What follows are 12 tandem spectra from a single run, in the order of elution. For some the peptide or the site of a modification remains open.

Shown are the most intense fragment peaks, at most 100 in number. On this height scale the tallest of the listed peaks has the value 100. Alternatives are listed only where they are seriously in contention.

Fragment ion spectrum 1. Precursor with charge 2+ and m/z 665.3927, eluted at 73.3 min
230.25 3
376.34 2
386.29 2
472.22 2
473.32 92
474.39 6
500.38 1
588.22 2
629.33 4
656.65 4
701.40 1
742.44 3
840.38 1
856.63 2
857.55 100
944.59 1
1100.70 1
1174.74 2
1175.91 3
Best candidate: (tmt)-GVNQ(deam)LDPK(tmt)
Certainty: 0.90
Competing matches: (tmt)-GVN(deam)QLDPK(tmt) (prob. 0.05)
These differ only in where the modification sits.
Fragment matches, taking the likeliest candidate: 376.34 -> y1; 386.29 -> b2; 473.32 -> y2; 474.39 -> y2 iso1; 500.38 -> b3; 629.33 -> b4; 656.65 -> precursor-H2O++; 742.44 -> b5; 857.55 -> b6; 944.59 -> y6

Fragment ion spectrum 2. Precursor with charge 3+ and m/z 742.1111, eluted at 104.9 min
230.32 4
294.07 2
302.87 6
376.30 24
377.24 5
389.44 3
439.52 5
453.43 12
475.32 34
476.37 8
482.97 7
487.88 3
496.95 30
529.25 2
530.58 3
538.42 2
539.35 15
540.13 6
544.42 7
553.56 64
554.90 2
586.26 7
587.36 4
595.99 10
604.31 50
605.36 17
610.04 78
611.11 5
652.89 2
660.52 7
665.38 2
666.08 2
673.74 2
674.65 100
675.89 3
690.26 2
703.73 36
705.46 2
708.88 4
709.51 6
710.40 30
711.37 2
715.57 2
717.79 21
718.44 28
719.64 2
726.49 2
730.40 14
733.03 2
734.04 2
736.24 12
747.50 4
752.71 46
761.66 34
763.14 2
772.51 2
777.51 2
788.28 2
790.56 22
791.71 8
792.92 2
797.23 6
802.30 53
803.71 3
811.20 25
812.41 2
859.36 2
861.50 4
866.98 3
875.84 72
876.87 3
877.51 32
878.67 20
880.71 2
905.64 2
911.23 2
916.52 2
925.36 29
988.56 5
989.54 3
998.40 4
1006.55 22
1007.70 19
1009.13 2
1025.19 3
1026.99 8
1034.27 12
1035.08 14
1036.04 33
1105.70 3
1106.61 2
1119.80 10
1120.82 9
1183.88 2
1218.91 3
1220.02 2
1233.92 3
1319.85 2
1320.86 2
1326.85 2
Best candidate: (tmt)-K(tmt)W(kyn)QSLIESSVEVK(tmt)
Certainty: 0.90
Fragment matches: 376.30 -> y1; 377.24 -> y1 iso1; 453.43 -> b3++; 475.32 -> y2; 476.37 -> y2 iso1; 496.95 -> b4++; 553.56 -> b5++; 604.31 -> y3; 605.36 -> y3 iso1; 610.04 -> b6++; 660.52 -> y10++; 674.65 -> b7++; 717.79 -> b8++; 736.24 -> precursor-H2O+++; 761.66 -> b9++; 777.51 -> b2; 790.56 -> y5; 791.71 -> y5 iso1; 811.20 -> b10++; 875.84 -> b11++; 877.51 -> y6 or a3; 905.64 -> b3; 925.36 -> b12++; 988.56 -> y7-H2O; 1006.55 -> y7; 1105.70 -> b5; 1106.61 -> b5 iso1; 1319.85 -> y10

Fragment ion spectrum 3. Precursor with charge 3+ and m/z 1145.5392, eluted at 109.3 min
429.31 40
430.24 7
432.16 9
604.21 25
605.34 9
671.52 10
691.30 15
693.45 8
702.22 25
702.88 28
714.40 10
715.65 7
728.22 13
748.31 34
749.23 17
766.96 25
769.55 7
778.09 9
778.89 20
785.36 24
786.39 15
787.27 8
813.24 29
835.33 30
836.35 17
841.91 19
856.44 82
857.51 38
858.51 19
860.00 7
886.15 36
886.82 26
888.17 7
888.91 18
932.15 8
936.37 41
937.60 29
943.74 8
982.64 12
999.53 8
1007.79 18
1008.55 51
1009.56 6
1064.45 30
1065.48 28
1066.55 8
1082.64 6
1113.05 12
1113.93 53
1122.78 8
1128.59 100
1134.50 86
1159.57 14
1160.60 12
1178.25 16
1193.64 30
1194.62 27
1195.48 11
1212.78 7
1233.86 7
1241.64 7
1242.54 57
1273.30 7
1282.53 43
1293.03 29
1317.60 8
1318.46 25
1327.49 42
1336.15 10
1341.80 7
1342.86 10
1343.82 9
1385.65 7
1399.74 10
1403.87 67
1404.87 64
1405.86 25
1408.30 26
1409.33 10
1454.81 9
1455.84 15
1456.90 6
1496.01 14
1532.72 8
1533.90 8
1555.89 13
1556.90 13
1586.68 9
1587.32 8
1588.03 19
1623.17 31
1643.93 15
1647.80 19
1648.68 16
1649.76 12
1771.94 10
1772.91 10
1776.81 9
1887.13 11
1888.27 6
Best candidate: (tmt)-AQPGMAAPQM(ox)ELTSGADEPIEGATSGSGDDAAR via the M+1 peak
Certainty: 0.90
Fragment matches: 429.31 -> b2; 430.24 -> b2 iso1; 432.16 -> y4; 604.21 -> y6; 605.34 -> y6 iso1; 691.30 -> y7; 714.40 -> b5; 748.31 -> y8; 749.23 -> y8 iso1; 766.96 -> y16++; 785.36 -> b6; 786.39 -> b6 iso1; 835.33 -> y9; 836.35 -> y9 iso1; 856.44 -> b7; 857.51 -> b7 iso1; 860.00 -> y18++; 932.15 -> y20++; 936.37 -> y10; 982.64 -> y21++; 1064.45 -> y12; 1193.64 -> y13; 1194.62 -> y13 iso1; 1385.65 -> y15-H2O; 1454.81 -> y30++; 1532.72 -> y16; 1533.90 -> y16 iso1; 1647.80 -> y17; 1648.68 -> y17 iso1

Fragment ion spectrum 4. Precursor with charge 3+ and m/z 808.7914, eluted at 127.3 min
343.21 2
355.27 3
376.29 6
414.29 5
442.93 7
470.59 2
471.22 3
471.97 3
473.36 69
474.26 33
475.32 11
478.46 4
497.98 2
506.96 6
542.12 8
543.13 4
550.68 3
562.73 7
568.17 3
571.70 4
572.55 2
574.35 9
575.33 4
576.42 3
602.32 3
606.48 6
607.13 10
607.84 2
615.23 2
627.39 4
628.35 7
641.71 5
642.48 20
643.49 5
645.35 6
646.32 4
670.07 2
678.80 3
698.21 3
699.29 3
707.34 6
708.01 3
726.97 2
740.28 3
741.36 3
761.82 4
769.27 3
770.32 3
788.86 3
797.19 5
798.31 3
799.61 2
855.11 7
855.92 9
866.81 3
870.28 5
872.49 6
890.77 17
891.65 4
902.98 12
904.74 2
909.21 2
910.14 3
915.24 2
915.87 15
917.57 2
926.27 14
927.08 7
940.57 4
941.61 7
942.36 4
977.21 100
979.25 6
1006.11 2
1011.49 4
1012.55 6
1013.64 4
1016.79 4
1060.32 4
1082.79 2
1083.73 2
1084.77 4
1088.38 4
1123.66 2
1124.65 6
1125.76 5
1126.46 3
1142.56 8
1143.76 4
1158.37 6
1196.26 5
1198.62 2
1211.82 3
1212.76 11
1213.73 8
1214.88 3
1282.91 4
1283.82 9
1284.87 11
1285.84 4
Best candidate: (tmt)-IAEAALAAAAEAPAADAAATPK(tmt) via the M+1 peak
Certainty: 0.99
Fragment matches: 376.29 -> y1; 414.29 -> b2; 473.36 -> y2; 542.12 -> b10++; 574.35 -> y3; 575.33 -> y3 iso1; 607.13 -> y11++; 940.57 -> b8; 1082.79 -> b10; 1211.82 -> b11; 1212.76 -> y11; 1213.73 -> y11 iso1; 1282.91 -> b12

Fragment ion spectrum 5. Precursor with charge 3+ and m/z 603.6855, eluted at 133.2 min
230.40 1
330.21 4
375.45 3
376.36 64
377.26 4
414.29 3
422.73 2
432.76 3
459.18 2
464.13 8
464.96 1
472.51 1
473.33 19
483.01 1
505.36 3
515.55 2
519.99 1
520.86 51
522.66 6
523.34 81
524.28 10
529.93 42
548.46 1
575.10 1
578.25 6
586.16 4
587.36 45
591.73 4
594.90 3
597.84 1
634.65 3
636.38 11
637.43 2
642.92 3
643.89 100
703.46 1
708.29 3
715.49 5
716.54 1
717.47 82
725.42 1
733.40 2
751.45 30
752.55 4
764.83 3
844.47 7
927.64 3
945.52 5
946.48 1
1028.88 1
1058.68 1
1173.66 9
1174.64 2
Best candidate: (tmt)-AITAQ(deam)ETIDLFK(tmt)
Certainty: 0.98
Fragment matches: 376.36 -> y1; 377.26 -> y1 iso1; 414.29 -> b2; 432.76 -> y5++; 464.13 -> b7-H2O++; 473.33 -> b7++; 505.36 -> y2-H2O; 520.86 -> b8-H2O++; 523.34 -> y2; 524.28 -> y2 iso1; 529.93 -> b8++; 578.25 -> b9-H2O++; 587.36 -> b9++; 636.38 -> y3; 637.43 -> y3 iso1; 643.89 -> b10++; 715.49 -> b5; 716.54 -> b5 iso1; 717.47 -> b11++; 733.40 -> y4-H2O; 751.45 -> y4; 752.55 -> y4 iso1; 844.47 -> b6; 945.52 -> b7; 946.48 -> b7 iso1; 1058.68 -> b8; 1173.66 -> b9; 1174.64 -> b9 iso1

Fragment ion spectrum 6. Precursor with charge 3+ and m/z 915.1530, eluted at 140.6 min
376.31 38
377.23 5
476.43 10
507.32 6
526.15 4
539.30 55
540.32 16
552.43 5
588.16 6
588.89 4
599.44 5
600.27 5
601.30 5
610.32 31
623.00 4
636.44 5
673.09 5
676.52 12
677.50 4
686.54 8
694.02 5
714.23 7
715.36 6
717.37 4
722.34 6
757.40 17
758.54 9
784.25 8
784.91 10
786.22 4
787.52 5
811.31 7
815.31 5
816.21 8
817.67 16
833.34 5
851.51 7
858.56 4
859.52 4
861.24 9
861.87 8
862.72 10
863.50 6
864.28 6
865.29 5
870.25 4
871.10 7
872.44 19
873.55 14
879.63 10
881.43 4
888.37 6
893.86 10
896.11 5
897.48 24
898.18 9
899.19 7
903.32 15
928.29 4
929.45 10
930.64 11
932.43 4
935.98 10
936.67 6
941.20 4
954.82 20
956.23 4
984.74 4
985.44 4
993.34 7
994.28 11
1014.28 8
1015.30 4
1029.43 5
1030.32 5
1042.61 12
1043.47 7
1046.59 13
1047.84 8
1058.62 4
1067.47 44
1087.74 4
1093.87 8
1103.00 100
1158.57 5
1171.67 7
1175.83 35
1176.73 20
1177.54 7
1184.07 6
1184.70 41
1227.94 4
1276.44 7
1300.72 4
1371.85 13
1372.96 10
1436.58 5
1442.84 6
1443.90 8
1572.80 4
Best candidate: (tmt)-FVSLGQGQEPVAEEGLDFAYK(tmt) via the M+1 peak
Certainty: 0.90
Competing matches: (tmt)-FVSLGQ(deam)GQEPVAEEGLDFAYK(tmt) (prob. 0.05)
Either deamidation, or the instrument picked a heavier isotope.
Fragment matches, taking the likeliest candidate: 376.31 -> y1; 476.43 -> b2; 539.30 -> y2; 540.32 -> y2 iso1; 610.32 -> y3; 676.52 -> b4; 677.50 -> b4 iso1; 686.54 -> y10++ or b11++; 757.40 -> y4; 758.54 -> y4 iso1; 784.91 -> y12++; 872.44 -> y5; 879.63 -> b15++; 935.98 -> b16++; 985.44 -> y6; 1042.61 -> y7; 1043.47 -> y7 iso1; 1046.59 -> b8; 1067.47 -> b18++; 1103.00 -> b19++; 1171.67 -> y8; 1175.83 -> b9; 1176.73 -> b9 iso1; 1300.72 -> y9; 1371.85 -> b11 or y10; 1442.84 -> b12

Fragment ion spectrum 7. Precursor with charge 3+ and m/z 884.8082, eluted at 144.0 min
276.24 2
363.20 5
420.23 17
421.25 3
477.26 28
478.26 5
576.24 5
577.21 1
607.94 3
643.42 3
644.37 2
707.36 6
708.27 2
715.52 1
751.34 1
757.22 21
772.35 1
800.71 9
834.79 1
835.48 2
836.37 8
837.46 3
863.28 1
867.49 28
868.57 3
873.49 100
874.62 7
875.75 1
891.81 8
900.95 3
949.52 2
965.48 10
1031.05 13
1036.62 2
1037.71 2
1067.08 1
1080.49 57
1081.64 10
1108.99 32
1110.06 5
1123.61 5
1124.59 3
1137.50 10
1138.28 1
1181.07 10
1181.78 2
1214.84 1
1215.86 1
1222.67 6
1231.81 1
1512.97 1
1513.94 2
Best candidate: (tmt)-ALTEAGITDIAQVSSLEM(ox)VGGSTR via the M+1 peak
Certainty: 0.90
Fragment matches: 276.24 -> y2; 363.20 -> y3; 420.23 -> y4; 421.25 -> y4 iso1; 477.26 -> y5; 478.26 -> y5 iso1; 576.24 -> y6; 577.21 -> y6 iso1; 607.94 -> b10++; 643.42 -> b11++; 707.36 -> b12++; 757.22 -> b13++; 800.71 -> b14++; 867.49 -> b7-H2O; 868.57 -> b7-H2O iso1; 965.48 -> y9

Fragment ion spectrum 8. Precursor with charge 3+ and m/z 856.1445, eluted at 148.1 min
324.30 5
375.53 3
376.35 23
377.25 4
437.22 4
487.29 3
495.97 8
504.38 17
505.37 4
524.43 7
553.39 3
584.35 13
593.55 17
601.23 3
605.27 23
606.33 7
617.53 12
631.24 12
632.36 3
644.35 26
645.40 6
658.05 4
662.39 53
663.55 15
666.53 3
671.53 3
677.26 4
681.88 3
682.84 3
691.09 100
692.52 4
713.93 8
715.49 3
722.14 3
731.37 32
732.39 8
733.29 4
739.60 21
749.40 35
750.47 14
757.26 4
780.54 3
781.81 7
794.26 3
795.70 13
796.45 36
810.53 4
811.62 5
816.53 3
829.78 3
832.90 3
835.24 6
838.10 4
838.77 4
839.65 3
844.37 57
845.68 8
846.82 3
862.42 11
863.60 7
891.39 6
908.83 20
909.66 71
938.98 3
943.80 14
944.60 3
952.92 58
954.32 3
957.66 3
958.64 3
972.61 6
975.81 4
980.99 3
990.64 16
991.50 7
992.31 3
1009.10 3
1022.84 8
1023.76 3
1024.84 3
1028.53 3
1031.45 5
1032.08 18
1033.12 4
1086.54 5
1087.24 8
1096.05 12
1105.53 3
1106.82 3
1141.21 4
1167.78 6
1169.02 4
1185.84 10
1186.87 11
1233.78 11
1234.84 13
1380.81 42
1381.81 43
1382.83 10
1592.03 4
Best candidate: (tmt)-LC(cam)QPYVDQFPLLLSGTQK(tmt) via the M+1 peak
Certainty: 0.99
Fragment matches: 376.35 -> y1; 377.25 -> y1 iso1; 504.38 -> y2; 505.37 -> y2 iso1; 584.35 -> y9-H2O++; 593.55 -> y9++; 605.27 -> y3; 606.33 -> y3 iso1; 617.53 -> b8++; 631.24 -> b3; 632.36 -> b3 iso1; 644.35 -> y4-H2O; 662.39 -> y4; 663.55 -> y4 iso1; 691.09 -> b9++; 731.37 -> y11++; 739.60 -> b10++; 749.40 -> y5; 750.47 -> y5 iso1; 838.10 -> y13++; 862.42 -> y6; 863.60 -> y6 iso1; 891.39 -> b5; 908.83 -> b13++; 943.80 -> b14-H2O++; 952.92 -> b14++; 957.66 -> y7-H2O; 958.64 -> y7-NH3; 975.81 -> y7; 990.64 -> b6; 991.50 -> b6 iso1; 1022.84 -> b16-H2O++; 1096.05 -> b17++; 1105.53 -> b7; 1185.84 -> y9; 1233.78 -> b8; 1380.81 -> b9; 1381.81 -> b9 iso1

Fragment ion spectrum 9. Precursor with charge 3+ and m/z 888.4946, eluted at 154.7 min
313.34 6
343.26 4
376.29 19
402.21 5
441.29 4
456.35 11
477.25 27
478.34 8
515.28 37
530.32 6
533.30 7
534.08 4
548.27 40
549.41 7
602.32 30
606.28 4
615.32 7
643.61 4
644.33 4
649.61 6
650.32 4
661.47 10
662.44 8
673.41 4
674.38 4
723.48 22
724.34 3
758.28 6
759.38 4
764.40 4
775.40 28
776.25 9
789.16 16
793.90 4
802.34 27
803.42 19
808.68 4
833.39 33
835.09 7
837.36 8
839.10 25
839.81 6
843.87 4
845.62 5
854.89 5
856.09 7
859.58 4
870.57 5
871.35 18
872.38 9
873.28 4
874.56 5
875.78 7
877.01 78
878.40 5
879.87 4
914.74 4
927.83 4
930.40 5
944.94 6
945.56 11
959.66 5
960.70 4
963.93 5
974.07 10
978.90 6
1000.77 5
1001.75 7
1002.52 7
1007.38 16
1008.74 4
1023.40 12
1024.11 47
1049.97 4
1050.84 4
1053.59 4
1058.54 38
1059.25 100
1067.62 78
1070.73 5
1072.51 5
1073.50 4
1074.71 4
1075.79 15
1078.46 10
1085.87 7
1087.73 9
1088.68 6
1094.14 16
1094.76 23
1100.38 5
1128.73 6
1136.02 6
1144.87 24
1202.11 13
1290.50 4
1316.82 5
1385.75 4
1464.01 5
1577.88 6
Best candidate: (tmt)-GN(deam)TGLEPTQTSFLQALNIATK(tmt)
Certainty: 0.95
Fragment matches: 376.29 -> y1; 402.21 -> b2; 477.25 -> y2; 478.34 -> y2 iso1; 530.32 -> y3-H2O; 548.27 -> y3; 549.41 -> y3 iso1; 615.32 -> b10++; 644.33 -> y4-NH3; 661.47 -> y4; 673.41 -> b5; 723.48 -> b12-H2O++; 775.40 -> y5; 776.25 -> y5 iso1; 789.16 -> b13++; 802.34 -> b6; 870.57 -> y6-H2O; 871.35 -> a7 or y6-NH3; 944.94 -> b16++; 959.66 -> y7; 960.70 -> y7 iso1; 1058.54 -> b18++; 1087.73 -> y8; 1088.68 -> y8 iso1; 1094.14 -> b19++; 1144.87 -> b20++

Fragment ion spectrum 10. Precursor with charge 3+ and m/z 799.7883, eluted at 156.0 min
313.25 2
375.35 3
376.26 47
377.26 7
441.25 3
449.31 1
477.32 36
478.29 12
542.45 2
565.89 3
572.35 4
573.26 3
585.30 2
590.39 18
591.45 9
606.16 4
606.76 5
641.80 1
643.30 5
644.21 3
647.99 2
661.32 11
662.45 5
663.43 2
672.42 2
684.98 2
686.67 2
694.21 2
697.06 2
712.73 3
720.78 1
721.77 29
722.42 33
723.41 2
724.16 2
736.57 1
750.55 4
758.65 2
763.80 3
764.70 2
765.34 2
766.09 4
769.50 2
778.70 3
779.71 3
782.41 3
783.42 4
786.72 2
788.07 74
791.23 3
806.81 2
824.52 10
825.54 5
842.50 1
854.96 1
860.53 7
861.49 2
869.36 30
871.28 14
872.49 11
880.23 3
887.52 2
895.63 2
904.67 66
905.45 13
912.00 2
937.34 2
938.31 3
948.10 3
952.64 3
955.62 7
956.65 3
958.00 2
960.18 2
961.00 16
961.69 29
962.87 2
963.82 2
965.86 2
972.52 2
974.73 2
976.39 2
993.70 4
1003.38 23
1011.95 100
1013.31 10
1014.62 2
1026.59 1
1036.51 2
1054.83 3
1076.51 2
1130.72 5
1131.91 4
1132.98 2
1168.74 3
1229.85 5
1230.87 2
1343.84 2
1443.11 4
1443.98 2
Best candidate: (tmt)-VVNTN(deam)ITGTVNVMYALTK(tmt)
Certainty: 0.80
Competing matches: (tmt)-VVN(deam)TNITGTVNVMYALTK(tmt) (prob. 0.15)
These differ only in where the modification sits.
Fragment matches, taking the likeliest candidate: 376.26 -> y1; 377.26 -> y1 iso1; 477.32 -> y2; 478.29 -> y2 iso1; 542.45 -> b3; 565.89 -> b9++; 572.35 -> y3-H2O; 590.39 -> y3; 591.45 -> y3 iso1; 643.30 -> b4; 644.21 -> b4 iso1; 661.32 -> y4; 662.45 -> y4 iso1; 721.77 -> b12++; 824.52 -> y5; 825.54 -> y5 iso1; 904.67 -> b15++; 955.62 -> y6; 956.65 -> y6 iso1; 961.00 -> b16++; 972.52 -> b7; 1011.95 -> b17++; 1130.72 -> b9; 1131.91 -> b9 iso1; 1168.74 -> y8; 1343.84 -> b11

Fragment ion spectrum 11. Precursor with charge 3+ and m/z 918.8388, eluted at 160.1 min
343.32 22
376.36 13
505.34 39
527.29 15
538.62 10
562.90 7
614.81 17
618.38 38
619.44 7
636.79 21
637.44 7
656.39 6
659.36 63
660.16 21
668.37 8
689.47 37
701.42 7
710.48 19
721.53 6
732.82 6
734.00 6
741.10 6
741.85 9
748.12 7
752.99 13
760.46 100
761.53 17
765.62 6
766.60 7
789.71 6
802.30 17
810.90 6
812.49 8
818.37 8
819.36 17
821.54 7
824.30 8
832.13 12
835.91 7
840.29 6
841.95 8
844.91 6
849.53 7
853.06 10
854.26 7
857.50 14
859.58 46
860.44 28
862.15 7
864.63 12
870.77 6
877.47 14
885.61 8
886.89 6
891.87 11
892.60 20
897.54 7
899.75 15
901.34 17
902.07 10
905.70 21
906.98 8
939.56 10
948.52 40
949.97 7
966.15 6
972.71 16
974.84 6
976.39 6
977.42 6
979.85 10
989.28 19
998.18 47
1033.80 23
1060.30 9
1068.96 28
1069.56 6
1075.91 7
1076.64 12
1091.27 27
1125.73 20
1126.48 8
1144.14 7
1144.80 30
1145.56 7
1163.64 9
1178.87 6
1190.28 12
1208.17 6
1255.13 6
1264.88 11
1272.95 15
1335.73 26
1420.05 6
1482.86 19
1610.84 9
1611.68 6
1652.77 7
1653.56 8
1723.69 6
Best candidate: (tmt)-IPSFSVDTSTAFQN(deam)GLVAAIEK(tmt)
Certainty: 0.90
Fragment matches: 343.32 -> b1; 376.36 -> y1; 505.34 -> y2; 527.29 -> b3; 618.38 -> y3; 619.44 -> y3 iso1; 656.39 -> b4-H2O; 659.36 -> b11-H2O++; 668.37 -> b11++; 689.47 -> y4; 701.42 -> y11-H2O++; 710.48 -> y11++; 741.85 -> b12++; 760.46 -> y5; 859.58 -> y6; 891.87 -> b15++; 972.71 -> y7; 989.28 -> b17-H2O++ or y17-NH3++; 998.18 -> b17++; 1033.80 -> b18++; 1060.30 -> b19-H2O++; 1068.96 -> b19++; 1076.64 -> b8; 1125.73 -> b20++; 1144.80 -> y9; 1163.64 -> b9; 1190.28 -> b21++; 1335.73 -> b11; 1482.86 -> b12; 1610.84 -> b13; 1611.68 -> b13 iso1

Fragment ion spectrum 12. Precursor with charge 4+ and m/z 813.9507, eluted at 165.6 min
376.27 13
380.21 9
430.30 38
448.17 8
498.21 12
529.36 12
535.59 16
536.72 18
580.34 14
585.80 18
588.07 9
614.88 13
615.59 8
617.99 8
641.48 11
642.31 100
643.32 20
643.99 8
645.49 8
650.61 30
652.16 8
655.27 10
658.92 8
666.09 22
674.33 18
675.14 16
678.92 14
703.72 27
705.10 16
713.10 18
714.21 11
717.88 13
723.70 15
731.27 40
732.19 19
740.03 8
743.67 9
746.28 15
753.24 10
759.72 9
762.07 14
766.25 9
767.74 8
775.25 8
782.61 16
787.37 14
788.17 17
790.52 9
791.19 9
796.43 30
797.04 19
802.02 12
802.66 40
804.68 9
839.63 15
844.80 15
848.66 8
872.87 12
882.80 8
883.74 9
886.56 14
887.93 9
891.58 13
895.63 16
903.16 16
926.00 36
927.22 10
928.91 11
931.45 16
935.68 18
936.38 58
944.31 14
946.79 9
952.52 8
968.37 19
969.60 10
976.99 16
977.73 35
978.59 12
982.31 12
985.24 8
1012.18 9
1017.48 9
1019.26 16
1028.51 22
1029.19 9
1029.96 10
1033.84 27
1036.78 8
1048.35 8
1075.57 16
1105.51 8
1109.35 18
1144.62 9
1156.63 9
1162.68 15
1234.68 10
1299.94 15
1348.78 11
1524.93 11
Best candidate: (tmt)-SMAVISPLEAAPPALPAPPAIPSLSPSPMGR via the M+1 peak
Certainty: 0.90
Fragment matches: 430.30 -> b2-H2O; 448.17 -> b2; 731.27 -> y7 or b5; 788.17 -> y16++; 839.63 -> b15++; 887.93 -> b16++; 931.45 -> y9; 976.99 -> y20++; 1028.51 -> y10 or b8; 1048.35 -> y22++

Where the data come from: Sample source (organism): Paratrimastix pyriformis. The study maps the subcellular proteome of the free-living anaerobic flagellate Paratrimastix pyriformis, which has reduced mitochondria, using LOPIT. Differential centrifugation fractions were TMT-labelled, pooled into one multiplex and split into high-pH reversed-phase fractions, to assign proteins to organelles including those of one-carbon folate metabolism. The proteins underwent trypsin digestion. Instrument and fragmentation method: Orbitrap Fusion, CID. Fragment tolerance: 0.5 m/z.